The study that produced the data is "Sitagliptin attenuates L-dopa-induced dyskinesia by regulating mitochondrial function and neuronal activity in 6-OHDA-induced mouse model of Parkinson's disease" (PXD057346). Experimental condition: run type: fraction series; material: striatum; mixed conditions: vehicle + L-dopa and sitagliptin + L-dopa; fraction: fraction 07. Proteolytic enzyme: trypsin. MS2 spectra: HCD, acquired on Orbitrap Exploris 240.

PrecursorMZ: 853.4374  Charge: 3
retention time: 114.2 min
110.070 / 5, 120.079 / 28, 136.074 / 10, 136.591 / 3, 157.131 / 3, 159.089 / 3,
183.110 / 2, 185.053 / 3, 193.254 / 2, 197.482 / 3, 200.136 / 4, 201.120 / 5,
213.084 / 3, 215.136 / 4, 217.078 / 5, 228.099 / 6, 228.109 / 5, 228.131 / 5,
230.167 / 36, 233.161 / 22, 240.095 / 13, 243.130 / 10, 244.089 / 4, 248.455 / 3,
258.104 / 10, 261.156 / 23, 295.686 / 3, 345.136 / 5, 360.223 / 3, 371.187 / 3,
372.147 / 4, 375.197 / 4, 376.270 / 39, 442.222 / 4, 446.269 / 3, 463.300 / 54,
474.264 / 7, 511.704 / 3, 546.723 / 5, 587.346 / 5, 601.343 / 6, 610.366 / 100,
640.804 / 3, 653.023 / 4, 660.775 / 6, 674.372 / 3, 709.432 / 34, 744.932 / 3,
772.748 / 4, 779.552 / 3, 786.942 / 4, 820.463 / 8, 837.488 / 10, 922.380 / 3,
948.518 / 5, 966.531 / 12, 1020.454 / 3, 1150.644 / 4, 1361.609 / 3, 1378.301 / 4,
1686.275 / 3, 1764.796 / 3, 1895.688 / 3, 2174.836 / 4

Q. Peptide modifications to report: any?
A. Yes, this peptide has a TMT 6/10/11-plex tag on K21.

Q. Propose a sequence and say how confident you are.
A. LFVGGLSFDTNEQALEQVFSK(+229.16) (99%)

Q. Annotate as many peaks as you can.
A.
immonium F: 120.079
int LS-H2O: 183.110
int QV-CO: 200.136
int LS: 201.120
int LE-CO: 215.136
int DT: 217.078
int QV: 228.131
cleaved tag: 230.167
a2: 233.161
int EQ-H2O: 240.095
int LE: 243.130
int NE: 244.089
int EQ: 258.104
b2: 261.156
int TNE: 345.136
b3: 360.223
int LEQ: 371.187
int NEQ: 372.147
int QVF: 375.197
y1: 376.270
int EQAL: 442.222
y2-NH3: 446.269
y2: 463.300
b5: 474.264
b6: 587.346
y3: 610.366
b7: 674.372
y4: 709.432
y5-NH3: 820.463
y5: 837.488
y6-H2O: 948.518
y6: 966.531
y8: 1150.644

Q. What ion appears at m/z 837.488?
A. Peak m/z 837.488 -> y5: the last 5 residues (QVFSK), charge 1+.

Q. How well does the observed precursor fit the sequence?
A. Using the theoretical m/z of 853.4495, one obtains an error of -14.2 ppm.